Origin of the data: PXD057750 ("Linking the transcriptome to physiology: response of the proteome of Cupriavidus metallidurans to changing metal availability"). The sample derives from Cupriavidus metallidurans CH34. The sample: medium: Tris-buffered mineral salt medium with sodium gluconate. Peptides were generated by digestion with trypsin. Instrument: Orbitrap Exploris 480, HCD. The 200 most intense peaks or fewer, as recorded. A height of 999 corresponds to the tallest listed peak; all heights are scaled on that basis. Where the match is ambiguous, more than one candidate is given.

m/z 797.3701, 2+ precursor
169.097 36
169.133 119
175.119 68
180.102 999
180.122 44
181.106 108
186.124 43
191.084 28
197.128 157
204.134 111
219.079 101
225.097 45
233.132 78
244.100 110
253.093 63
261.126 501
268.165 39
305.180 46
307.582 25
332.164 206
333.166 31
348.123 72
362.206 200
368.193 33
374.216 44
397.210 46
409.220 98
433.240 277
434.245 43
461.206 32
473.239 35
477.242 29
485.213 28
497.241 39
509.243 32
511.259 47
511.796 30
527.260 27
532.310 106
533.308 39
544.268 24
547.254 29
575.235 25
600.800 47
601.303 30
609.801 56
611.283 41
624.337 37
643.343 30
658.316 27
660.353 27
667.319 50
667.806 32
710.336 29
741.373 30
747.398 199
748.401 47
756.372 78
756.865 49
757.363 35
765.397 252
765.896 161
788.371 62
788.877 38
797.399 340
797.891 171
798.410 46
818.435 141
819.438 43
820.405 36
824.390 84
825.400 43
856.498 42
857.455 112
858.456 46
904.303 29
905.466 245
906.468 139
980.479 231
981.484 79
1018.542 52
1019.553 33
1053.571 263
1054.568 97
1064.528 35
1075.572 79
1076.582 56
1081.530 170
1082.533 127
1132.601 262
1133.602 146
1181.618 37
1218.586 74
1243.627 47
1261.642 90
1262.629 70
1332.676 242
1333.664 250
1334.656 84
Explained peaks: y1 (175.119); b2-CH4SO (197.128); a2 (233.132); b2 (261.126); y3 (409.220); y11²⁺ (609.801); y5 (611.283); precursor-H2O²⁺ (788.371); precursor-H2O²⁺ isotope (788.877); y7 (824.390); y7 isotope (825.400); y9 (980.479); y9 isotope (981.484); y10 (1081.530); y10 isotope (1082.533); y11 (1218.586)
Putative peptide: M[+15.9949]IDHTGVNVSDFSR - 0.99
Molecular formula: C66H104N20O24S | Explained intensity: 20% | Bonds covered: 8 of 13 | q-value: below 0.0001 | From protein: VOC domain-containing protein (Rmet_5189, Q1LCS8) | Protein positions: 1-14 | Measured neutral mass: 1592.726 Da | Order not shown by the fragments: M1-I2, G6-V7, N8-V9, S10-D11, F12-S13
Probably mixed in: LM[+15.9949]AEGGLSASQVAGTGK, 2+, precursor 796.90. Ions: y2 (204.134); y3 (305.180); b3 (332.164); y4 (362.206); y5 (433.240); b4 (461.206); y6 (532.310); y8 (747.398); y9 (818.435); y10 (905.466); y12 (1075.572); y13 (1132.601); y14 (1261.642); y15 (1332.676)